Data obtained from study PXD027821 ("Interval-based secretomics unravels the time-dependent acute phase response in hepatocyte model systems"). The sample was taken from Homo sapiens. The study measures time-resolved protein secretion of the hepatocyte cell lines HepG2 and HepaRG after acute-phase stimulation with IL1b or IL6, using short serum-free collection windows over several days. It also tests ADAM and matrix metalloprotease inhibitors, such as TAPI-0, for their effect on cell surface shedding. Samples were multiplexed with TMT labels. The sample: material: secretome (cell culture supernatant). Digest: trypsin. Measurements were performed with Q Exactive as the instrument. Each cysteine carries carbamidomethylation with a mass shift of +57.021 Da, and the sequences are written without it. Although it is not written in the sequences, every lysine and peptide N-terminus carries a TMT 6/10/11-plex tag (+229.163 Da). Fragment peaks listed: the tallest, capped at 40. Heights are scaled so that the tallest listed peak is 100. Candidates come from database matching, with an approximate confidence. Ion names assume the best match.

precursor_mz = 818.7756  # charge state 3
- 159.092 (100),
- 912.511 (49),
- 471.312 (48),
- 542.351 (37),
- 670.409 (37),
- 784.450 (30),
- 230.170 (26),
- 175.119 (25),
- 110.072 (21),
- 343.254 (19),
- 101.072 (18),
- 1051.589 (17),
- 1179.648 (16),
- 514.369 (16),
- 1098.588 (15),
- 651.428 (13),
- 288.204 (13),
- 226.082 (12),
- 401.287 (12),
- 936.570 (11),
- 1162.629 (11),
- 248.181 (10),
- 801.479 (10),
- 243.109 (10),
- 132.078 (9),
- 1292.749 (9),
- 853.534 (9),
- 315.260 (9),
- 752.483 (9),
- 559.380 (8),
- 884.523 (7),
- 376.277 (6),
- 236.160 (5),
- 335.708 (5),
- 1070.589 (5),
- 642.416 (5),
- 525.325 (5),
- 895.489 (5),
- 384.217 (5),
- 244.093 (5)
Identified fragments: y1+ = 175.119, y2+ = 288.204, y3+ = 401.287, y4+ = 514.369, y5+ = 651.428, y6+ = 752.483, y7+ = 853.534, b1+ = 343.254, b2+ = 471.312, b3+ = 542.351, b4+ = 670.409, b5+ = 784.450, b6+ = 912.511, b7+ = 1098.588, y9-CH4SO+ = 1051.589, y10-CH4SO+ = 1179.648, b3-NH3+ = 525.325, b6-NH3+ = 895.489, a1+ = 315.260, a4+ = 642.416, a7+ = 1070.589, int(QN) = 243.109, int(QD) = 244.093, imm(Q) = 101.072, imm(H) = 110.072, imm(W) = 159.092, intact tag = 230.170
Candidate: LQAQNQWLQDM[Oxidation]TTHLILR
Probability correct: 0.99
Mods: oxidation on M11 | Molecular formula: C105[13C]4H177N30[15N]O31S | Precursor mass error: -0.1 ppm | Bonds covered: 14 of 17 | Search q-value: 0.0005 | Organism: Homo sapiens | Stretches of unproven order: L8-M11